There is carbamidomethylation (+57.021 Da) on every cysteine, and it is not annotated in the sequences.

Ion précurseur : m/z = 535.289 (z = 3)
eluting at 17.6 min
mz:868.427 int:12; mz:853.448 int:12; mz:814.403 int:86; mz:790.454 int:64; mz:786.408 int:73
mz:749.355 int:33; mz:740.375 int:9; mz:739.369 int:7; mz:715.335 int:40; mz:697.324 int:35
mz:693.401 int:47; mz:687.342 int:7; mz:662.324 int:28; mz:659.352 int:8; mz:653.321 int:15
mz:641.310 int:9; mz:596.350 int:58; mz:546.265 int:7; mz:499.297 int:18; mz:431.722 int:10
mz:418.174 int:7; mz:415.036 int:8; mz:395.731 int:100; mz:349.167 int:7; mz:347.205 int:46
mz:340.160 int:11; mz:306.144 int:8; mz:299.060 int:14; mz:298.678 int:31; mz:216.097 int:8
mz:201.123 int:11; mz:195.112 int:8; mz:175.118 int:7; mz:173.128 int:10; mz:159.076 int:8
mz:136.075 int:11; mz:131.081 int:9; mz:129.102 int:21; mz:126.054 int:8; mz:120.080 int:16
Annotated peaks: 175.118 = y1, 499.297 = y5, 596.350 = y6, 298.678 = y6^2+, 693.401 = y7, 347.205 = y7^2+, 790.454 = y8, 395.731 = y8^2+, 715.335 = b7, 814.403 = b8, 306.144 = b6-17^2+, 697.324 = b7-18, 349.167 = b7-18^2+, 687.342 = a7, 786.408 = a8, 195.112 = internal PP
Match: RPSGETSVPPPPAVGR (fairly high, 90%)
PTMs: none | Elemental formula: C69H114N22O22 | Theoretical neutral mass: 1602.8478 Da | Cleavages seen: 6 of 15 | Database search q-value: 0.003 | Protein match: Ataxin-2-like protein (ATXN2L, Q8WWM7) | Residues: 428-443 | Organism: Homo sapiens | Peptide ends: one end was not made by the enzyme | Order taken from the database: R1-S7, P12-G15

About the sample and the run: The material is from Homo sapiens. Recorded for this sample: strain: IM-9; material: cells; genotype: overexpression of HA-PTTG1; treatment: anti-HA immunoprecipitation (bait HA-PTTG1); extract: anti-HA agarose immunoprecipitate, SDS-PAGE gel bands. The peptides come from proteins digested with trypsin. How were the spectra acquired? On LTQ Orbitrap, using HCD.